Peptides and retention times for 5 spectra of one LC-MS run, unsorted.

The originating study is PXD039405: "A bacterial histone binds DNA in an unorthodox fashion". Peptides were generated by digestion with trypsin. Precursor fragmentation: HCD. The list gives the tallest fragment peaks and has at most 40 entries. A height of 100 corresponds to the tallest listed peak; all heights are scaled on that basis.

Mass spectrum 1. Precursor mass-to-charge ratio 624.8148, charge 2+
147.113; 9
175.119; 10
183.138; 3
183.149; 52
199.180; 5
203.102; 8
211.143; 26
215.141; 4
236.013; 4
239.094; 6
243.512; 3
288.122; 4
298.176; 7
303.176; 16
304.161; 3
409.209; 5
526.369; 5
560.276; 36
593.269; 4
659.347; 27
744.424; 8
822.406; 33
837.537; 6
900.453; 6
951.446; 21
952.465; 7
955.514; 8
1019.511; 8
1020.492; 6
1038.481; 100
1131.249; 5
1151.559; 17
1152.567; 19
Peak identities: 175.119 y(1) +R, 303.176 y(2) +Q, 560.276 y(5) +GAE, 659.347 y(6) +V, 822.406 y(7) +Y, 951.446 y(8) +E, 1038.481 y(9) +S, 1151.559 y(10) +L, 211.143 b(2) +PL, 298.176 b(3) +S, 409.209 b(4)-18, 183.149 a(2), 1152.567 y(10) M+1
Proposed peptides:
1. PLSEYVGAEQR (99%)
RT (min): 67.0

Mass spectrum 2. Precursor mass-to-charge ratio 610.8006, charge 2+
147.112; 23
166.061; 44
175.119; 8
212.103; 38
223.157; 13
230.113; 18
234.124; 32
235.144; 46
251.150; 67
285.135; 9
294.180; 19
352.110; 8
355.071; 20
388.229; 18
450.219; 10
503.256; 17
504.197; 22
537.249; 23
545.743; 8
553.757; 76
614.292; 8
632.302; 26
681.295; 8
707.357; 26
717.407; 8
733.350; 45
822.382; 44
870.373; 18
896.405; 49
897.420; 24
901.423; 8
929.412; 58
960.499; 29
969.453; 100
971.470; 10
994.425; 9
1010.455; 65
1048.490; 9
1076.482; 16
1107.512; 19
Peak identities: 175.119 y(1) +R, 388.229 y(3) +NV, 503.256 y(4) +D, 632.302 y(5) +E, 733.350 y(6) +T, 896.405 y(7) +Y, 1010.455 y(8) +N, 1107.512 y(9) +P, 614.292 y(5)-18, 545.743 y(9)-17^2+, 929.412 b(8)-18
Proposed peptides:
1. LPNYTEDNVR (99%)
RT (min): 63.4

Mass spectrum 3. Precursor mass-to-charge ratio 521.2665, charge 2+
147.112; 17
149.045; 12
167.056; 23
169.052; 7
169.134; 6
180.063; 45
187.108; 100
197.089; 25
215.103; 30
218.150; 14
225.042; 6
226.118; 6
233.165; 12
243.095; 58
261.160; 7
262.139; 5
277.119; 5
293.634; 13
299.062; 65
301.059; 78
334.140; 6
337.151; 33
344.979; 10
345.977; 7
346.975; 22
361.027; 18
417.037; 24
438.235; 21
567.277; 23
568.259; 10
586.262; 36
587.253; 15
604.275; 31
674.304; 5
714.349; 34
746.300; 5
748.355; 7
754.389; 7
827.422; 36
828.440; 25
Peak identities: 147.112 y(1) +K, 218.150 y(2) +A, 438.235 y(4) +GY, 567.277 y(5) +E, 714.349 y(6) +F, 827.422 y(7) +L, 215.103 b(2) +DV, 197.089 b(2)-18, 187.108 a(2), 334.140 internal FEG
Proposed peptides:
1. DVLFEGYAK (99%)
RT (min): 100.4

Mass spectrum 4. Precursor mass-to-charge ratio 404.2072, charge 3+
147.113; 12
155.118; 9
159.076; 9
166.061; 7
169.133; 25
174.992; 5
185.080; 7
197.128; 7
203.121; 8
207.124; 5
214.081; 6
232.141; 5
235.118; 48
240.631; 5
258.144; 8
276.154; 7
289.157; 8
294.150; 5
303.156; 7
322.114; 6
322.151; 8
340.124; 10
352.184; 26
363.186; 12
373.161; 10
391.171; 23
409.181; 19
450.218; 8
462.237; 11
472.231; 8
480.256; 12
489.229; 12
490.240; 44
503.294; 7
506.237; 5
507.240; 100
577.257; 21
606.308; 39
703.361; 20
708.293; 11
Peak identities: 147.113 y(1) +K, 276.154 y(2) +E, 363.186 y(3) +S, 450.218 y(4) +S, 507.240 y(5) +G, 606.308 y(6) +V, 703.361 y(7) +P, 352.184 y(7)^2+, 235.118 b(2) +PH, 322.151 b(3) +S, 409.181 b(4) +S, 303.156 b(6)^2+ +VP, 258.144 y(2)-18, 489.229 y(5)-18, 391.171 b(4)-18, 490.240 b(5)-18, 207.124 a(2), 169.133 internal VP-28, 197.128 internal VP
Proposed peptides:
1. PHSSVPVGSSEK (99%)
RT (min): 33.8

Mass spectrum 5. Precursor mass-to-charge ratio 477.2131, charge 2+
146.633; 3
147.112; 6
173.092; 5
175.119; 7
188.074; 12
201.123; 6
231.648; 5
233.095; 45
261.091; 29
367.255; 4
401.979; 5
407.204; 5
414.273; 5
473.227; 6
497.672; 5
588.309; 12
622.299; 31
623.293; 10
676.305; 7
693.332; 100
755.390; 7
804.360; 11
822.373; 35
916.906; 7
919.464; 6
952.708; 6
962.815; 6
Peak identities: 175.119 y(1) +R, 407.204 y(3) +TM, 622.299 y(5) +NT, 693.332 y(6) +A, 822.373 y(7) +E, 261.091 b(2) +ME, 676.305 y(6)-17, 804.360 y(7)-18, 233.095 a(2)
Proposed peptides:
1. MEANTTMR (99%)
RT (min): 40.3